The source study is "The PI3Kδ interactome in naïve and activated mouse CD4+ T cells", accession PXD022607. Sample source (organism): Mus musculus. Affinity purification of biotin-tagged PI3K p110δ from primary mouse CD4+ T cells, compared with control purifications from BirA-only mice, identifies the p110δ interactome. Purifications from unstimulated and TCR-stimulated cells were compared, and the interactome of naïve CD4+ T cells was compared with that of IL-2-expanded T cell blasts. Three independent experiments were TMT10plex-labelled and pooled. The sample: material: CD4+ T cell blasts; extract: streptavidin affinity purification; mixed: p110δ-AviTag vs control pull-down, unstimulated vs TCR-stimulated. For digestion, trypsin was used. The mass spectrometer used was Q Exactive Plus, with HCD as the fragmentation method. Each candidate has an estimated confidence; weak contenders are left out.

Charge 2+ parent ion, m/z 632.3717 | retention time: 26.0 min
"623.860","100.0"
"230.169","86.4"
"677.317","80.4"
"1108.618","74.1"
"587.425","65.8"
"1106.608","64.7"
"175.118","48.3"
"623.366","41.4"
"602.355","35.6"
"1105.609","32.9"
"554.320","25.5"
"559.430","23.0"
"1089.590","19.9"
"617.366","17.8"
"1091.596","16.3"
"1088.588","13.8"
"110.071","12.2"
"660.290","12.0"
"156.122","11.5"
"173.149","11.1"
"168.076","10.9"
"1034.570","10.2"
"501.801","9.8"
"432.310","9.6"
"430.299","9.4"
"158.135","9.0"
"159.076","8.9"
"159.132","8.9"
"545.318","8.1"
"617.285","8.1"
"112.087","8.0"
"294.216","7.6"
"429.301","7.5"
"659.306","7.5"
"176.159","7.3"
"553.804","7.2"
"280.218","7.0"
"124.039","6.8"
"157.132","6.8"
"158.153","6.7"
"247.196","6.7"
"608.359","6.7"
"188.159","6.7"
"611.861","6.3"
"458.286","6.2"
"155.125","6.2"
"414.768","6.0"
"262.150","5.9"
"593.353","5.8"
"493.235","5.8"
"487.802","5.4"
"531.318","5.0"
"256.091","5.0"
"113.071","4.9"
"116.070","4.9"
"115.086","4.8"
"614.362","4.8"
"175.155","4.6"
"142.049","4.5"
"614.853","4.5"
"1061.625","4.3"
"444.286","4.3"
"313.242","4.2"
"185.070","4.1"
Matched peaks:
175.118	y1
262.150	y2
493.235	y5
677.317	y7
587.425	b1
414.768	b4^2
458.286	b5^2
501.801	b6^2
545.318	b7^2
659.306	y7-18
660.290	y7-17
559.430	a1
623.366	precursor-18^2
623.860	precursor-17^2
112.087	immonium R-17
230.169	tag ion
Proposed peptide: (tmt)-K(tmt)PSGSSSR - 0.99
Chemical formula: C47[13C]8H96N14[15N]2O17; Calculated monoisotopic mass: 1262.7348 Da; Backbone bonds with an ion: 6 of 7; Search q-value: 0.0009; Species: Mus musculus; Observed mass: 1262.729 Da; Residues the ladder does not order: P2-S3